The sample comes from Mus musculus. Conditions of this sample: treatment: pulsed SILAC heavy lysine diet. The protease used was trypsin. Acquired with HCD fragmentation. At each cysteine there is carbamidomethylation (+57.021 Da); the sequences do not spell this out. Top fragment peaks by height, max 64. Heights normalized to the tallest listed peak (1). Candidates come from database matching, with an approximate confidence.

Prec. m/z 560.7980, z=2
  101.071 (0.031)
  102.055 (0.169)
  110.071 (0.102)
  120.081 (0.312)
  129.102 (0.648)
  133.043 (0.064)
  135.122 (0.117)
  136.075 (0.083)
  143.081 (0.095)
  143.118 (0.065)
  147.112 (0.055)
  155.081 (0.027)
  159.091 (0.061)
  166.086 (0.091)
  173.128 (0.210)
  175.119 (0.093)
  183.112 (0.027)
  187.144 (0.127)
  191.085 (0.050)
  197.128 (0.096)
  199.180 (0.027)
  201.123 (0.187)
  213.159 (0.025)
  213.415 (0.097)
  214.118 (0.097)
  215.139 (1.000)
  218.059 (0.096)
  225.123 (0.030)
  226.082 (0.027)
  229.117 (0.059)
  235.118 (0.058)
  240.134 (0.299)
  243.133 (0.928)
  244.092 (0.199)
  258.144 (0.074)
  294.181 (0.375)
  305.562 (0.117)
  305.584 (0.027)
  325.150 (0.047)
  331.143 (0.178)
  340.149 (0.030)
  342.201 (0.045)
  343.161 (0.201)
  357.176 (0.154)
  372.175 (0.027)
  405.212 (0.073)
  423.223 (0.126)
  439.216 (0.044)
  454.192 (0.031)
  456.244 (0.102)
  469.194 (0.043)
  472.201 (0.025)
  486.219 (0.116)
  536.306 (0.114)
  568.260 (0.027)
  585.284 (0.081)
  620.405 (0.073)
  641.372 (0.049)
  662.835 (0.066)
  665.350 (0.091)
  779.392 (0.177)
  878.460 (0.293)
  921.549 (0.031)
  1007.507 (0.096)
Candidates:
  LENVSVALEF, 0.95
PTMs: none; Chemical formula: C51H81N11O17; Precursor mass error: +0.2 ppm; Bond coverage: 5 of 9; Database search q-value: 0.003
Annotated peaks: y1 166.086, y6 665.350, y8 878.460, y9 1007.507, b2 243.133, b3 357.176, b4 456.244, b2-18 225.123, b3-17 340.149, b4-17 439.216, a2 215.139, internal SVA-18 240.134, internal SVA 258.144, internal ENV-18 325.150, internal ENV 343.161, imm E 102.055, imm F 120.081